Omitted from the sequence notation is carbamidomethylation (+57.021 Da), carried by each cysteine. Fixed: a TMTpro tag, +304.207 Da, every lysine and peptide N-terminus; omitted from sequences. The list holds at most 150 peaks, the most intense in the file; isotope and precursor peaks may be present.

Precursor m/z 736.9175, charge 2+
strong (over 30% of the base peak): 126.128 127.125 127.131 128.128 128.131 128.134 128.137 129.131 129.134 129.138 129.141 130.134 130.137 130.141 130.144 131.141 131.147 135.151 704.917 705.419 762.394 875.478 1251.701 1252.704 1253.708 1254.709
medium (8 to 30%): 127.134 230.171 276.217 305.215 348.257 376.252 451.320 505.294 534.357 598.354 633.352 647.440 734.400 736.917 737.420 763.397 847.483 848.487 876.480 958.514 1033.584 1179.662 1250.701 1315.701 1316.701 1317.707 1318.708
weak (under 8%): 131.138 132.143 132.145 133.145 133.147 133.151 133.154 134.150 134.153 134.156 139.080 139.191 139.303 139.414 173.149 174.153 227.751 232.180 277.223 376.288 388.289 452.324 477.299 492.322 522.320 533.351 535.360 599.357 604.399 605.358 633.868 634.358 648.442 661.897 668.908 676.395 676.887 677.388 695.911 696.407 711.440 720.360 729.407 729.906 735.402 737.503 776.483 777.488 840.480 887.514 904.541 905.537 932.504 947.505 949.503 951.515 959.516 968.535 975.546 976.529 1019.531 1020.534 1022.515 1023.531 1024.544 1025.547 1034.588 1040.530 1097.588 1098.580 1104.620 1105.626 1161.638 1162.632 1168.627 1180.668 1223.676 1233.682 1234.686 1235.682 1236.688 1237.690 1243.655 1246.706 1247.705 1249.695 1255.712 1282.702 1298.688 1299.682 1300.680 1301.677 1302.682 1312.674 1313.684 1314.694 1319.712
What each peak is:
ion	m/z
tag reporter	130.141
parent-CH4SO²⁺	704.917
tag reporter	130.134
tag reporter	128.134
tag reporter	129.131
tag reporter	129.138
tag reporter	127.125
tag reporter	127.131
tag reporter	128.128
tag reporter	131.147
tag reporter	129.141
parent-CH4SO²⁺ iso1	705.419
tag reporter	130.144
b4	762.394
tag reporter	128.137
tag reporter	131.141
tag reporter	126.128
tag reporter	128.131
tag reporter	130.137
tag reporter	129.134
tag reporter	135.151
b5	875.478
a5	847.483
y2-CH4SO	534.357
parent²⁺	736.917
tag reporter	127.134
b1	376.252
y1	451.320
b2	505.294
b3	633.352
y3-CH4SO	647.440
tag ion	305.215
parent²⁺ iso1	737.420
a1	348.257
b6-CH4SO	958.514
a4	734.400
b4 iso1	763.397
y2	598.354
a5 iso1	848.487
b5 iso1	876.480
y6-CH4SO	1033.584
y5-CH4SO	904.541
y4-CH4SO	776.483
a2	477.299
y3	711.440
a3	605.358
tag reporter	131.138
b6-CH4SO iso1	959.516
y2-CH4SO iso1	535.360
b6	1022.515
b3 iso1	634.358
tag reporter	132.143
y1 iso1	452.324
y3-CH4SO iso1	648.442
y4	840.480
y6	1097.588
y6-CH4SO iso1	1034.588
y4-CH4SO iso1	777.488
y5-CH4SO iso1	905.537
tag reporter	134.150
tag reporter	133.147
tag reporter	132.145
y5-NH3	951.515
a4 iso1	735.402
tag reporter	133.145
tag reporter	133.151
tag reporter	133.154
tag reporter	134.156
tag reporter	134.153
y5	968.535
y2 iso1	599.357
Peptide matches: {"AEQEIM[Oxidation]K": 0.99}
Modified residues: oxidation on M6 | Mass error: +0.2 ppm | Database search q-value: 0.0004 | Protein match: Insulin-like growth factor 2 mRNA-binding protein 1 (IGF2BP1, Q9NZI8) | Organism: Homo sapiens | Measured neutral mass: 1471.820 Da

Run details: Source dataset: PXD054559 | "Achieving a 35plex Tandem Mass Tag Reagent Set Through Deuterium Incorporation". Species: Homo sapiens. Recorded for this sample: material: cells. Digested with trypsin. Tandem mass spectra were obtained by HCD.